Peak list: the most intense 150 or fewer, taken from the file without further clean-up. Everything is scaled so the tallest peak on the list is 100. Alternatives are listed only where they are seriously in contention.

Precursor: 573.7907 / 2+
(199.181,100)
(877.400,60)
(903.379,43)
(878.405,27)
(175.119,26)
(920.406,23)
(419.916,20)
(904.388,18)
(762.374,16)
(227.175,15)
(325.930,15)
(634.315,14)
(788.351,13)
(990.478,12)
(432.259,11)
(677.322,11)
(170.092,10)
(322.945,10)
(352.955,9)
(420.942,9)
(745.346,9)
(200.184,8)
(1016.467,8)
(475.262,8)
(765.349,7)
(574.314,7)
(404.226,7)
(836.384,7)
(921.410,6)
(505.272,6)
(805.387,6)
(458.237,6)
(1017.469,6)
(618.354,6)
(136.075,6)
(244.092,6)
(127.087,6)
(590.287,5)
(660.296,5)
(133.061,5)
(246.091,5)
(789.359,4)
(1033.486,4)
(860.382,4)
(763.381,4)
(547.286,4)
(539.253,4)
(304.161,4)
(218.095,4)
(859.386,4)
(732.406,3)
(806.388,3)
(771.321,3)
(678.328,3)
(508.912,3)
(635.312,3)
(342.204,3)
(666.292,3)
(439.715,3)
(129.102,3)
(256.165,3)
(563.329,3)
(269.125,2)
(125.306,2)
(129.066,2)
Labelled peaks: y1+ +R 175.12, y2+ +E 304.16, y3+ +K[Carbamyl] 475.26, y4+ +D 590.29, y5+ +S 677.32, y6+ +Q 805.39, y7+ +D 920.41, y8+ +I 1033.49, b2+ +II 227.18, b3+ +D 342.20, y3-NH3+ 458.24, y5-NH3+ 660.30, y6-NH3+ 788.35, y7-NH3+ 903.38, y8-NH3+ 1016.47, a2+ 199.18, DQ internal 244.09, a2+ M+1 200.18, y5+ M+1 678.33, y6-NH3+ M+1 789.36, y6+ M+1 806.39, y7-NH3+ M+1 904.39, y7+ M+1 921.41, y8-NH3+ M+1 1017.47
Ranked matches:
#1 IIDQSDK[Carbamyl]ER	good, 90%
PTMs: carbamylation on K7
Formula: C46H79N15O19
Bonds covered: 8 of 8
From protein: Myosin (PTSG_02918, F2U3Q4)
Protein positions: 236-244
Stretches of unproven order: none

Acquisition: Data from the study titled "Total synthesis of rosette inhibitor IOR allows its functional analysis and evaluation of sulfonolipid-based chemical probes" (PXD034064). The sample was digested using trypsin.